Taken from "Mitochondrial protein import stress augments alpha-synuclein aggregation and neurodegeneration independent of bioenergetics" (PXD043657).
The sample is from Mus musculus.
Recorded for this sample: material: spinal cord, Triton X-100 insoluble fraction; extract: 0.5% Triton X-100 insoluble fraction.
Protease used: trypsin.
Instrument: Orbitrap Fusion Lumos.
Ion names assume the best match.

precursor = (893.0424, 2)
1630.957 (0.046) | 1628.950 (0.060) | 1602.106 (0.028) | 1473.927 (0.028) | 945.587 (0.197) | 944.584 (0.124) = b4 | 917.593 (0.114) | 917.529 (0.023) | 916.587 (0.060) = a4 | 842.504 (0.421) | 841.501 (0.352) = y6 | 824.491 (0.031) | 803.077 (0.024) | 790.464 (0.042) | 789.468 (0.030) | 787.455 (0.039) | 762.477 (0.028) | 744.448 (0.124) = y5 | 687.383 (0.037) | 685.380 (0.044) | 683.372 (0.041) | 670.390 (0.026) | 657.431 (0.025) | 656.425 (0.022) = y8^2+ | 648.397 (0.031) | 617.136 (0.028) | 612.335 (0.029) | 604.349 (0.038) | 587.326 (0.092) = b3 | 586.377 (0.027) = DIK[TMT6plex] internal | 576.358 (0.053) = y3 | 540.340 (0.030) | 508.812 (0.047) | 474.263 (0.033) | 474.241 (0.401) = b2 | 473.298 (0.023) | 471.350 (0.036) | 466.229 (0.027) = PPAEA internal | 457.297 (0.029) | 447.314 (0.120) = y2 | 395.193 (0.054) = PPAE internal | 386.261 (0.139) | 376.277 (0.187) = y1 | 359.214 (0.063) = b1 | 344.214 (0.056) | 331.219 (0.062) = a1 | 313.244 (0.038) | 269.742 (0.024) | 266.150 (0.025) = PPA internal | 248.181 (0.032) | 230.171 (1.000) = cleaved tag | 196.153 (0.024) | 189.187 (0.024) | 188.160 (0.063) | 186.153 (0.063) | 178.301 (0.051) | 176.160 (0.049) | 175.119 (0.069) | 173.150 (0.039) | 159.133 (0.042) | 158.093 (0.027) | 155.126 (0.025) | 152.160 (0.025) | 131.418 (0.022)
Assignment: [TMT6plex]-EDIK[TMT6plex]PPAEAK[TMT6plex]
Estimated confidence: firm
Competing matches: n/a
Precursor error: +2.8 ppm
Backbone bonds with an ion: 8 of 9
Organism: Mus musculus
Precursor neutral mass: 1784.070 Da
Order not shown by the fragments: P6-A7